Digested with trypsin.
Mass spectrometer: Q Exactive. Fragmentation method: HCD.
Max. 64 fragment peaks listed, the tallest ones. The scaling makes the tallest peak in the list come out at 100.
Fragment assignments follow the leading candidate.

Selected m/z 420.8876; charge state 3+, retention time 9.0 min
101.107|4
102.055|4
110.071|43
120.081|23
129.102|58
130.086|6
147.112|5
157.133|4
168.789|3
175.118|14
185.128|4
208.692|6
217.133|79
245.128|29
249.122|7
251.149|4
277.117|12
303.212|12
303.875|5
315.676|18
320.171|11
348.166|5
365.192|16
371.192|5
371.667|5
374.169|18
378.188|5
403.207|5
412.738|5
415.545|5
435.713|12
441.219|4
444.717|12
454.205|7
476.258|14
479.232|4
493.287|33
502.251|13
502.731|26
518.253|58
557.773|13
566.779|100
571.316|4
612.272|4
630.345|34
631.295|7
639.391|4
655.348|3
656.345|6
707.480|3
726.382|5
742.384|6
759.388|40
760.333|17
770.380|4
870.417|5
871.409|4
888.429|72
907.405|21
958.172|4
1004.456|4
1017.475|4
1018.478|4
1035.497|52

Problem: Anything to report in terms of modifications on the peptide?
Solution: Yes. Modification(s): oxidation to kynurenine on W7.

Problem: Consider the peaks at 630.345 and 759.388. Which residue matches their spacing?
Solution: Observed 129.043, residue mass 129.043, matched to glutamate (E).

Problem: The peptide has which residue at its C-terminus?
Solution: K, that is, lysine.

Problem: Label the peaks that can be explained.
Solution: 101.11 a_1 | 102.06 imm E | 110.07 imm H | 120.08 imm F | 129.10 y_1-18 | 130.09 y_1-17 | 147.11 y_1 | 217.13 int. PF-28 | 245.13 int. PF | 249.12 int. FE-28 | 277.12 int. FE | 303.21 y_2 | 315.68 y_4^2 | 371.19 y_5-18^2 | 374.17 int. PFE | 378.19 y_8^3 | 435.71 y_6-18^2 | 444.72 y_6^2 | 476.26 y_3-17 | 493.29 y_3 | 518.25 y_7^2 | 557.77 b_8^2 | 566.78 y_8^2 | 630.35 y_4 | 759.39 y_5 | 870.42 y_6-18 | 871.41 y_6-17 | 888.43 y_6 | 1018.48 y_7-17 | 1035.50 y_7

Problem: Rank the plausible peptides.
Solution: KPFEEHW(kyn)RK 90%